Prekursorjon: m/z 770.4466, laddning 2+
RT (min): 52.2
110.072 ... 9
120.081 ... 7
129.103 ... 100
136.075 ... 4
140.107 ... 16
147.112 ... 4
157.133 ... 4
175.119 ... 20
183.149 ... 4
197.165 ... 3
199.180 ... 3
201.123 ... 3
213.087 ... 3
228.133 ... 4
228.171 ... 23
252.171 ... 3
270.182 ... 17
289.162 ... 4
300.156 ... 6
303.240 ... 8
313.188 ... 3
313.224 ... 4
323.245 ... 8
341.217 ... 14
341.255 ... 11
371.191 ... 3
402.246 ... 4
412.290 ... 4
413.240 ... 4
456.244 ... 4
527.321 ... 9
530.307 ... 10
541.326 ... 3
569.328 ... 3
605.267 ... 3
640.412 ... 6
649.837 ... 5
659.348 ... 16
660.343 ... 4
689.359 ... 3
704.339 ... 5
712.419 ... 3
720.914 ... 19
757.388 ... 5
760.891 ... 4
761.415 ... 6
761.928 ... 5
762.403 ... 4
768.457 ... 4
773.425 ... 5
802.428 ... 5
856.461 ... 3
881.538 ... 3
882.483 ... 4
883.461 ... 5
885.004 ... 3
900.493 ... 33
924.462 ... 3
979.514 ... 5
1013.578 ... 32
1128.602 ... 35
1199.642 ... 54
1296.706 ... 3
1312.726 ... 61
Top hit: VKLADIQIEQLNR (prob. 99%)
Mods: none; Molecular formula: C67H118N20O21; Calculated monoisotopic mass: 1538.8780 Da; Cleavages seen: 12 of 12; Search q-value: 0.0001; Protein match: Prefoldin subunit 1 (PFDN1, O60925); Position in protein: 27-39; Protein's organism: Homo sapiens; Measured neutral mass: 1538.879 Da; Residues whose order the peaks leave open: none
Ion assignments: 175.119 is y1, 228.133 is LN internal, 228.171 is b2, 289.162 is y2, 300.156 is LAD internal, 313.224 is KLA internal, 323.245 is b3-H2O, 341.255 is b3, 371.191 is QIE internal, 402.246 is y3, 412.290 is b4, 413.240 is LADI internal, 527.321 is b5, 530.307 is y4, 640.412 is b6, 659.348 is y5, 720.914 is y12^2, 761.928 is parent-NH3^2, 768.457 is b7, 881.538 is b8, 882.483 is y7-H2O, 883.461 is y7-NH3, 900.493 is y7, 1013.578 is y8, 1128.602 is y9, 1199.642 is y10, 1312.726 is y11

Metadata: Species sampled: Homo sapiens. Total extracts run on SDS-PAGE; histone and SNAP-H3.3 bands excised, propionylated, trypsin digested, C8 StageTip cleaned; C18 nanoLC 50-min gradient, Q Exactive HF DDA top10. Sample details: strain: U2OS; material: cells (histone gel bands from total extract). The protease here was trypsin. Instrument used: Q Exactive HF. Fragmentation used: HCD.